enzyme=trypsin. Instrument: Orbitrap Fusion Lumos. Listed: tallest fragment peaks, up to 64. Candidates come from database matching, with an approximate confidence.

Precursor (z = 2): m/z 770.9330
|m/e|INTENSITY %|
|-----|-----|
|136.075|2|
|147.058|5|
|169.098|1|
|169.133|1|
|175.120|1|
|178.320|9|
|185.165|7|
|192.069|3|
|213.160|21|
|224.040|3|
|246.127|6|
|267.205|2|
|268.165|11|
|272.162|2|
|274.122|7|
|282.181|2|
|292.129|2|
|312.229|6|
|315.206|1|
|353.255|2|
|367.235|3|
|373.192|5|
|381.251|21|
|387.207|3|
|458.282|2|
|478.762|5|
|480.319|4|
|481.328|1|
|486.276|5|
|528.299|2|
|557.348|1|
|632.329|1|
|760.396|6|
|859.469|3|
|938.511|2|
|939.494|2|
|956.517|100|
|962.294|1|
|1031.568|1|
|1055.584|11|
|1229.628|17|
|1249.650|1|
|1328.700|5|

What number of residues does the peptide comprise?
Its length is 14 residues.

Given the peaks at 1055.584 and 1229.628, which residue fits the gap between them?
The gap amounts to 174.044; the matching residue is cysteine (C) with propionamide at residue mass 174.046.

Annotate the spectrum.
  175.12 y1
  185.17 a2
  213.16 b2
  246.13 int. VC(pam)-28
  274.12 int. VC(pam)
  312.23 b3
  373.19 int. VC(pam)V
  387.21 int. LVC(pam)
  458.28 a4
  478.76 y9^2
  486.28 b4
  528.30 y10^2
  760.40 y7
  859.47 y8
  938.51 y9-18
  939.49 y9-17
  956.52 y9
  1055.58 y10
  1229.63 y11
  1328.70 y12

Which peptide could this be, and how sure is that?
VLVC(pam)VPVGATQVER (confident, 99%)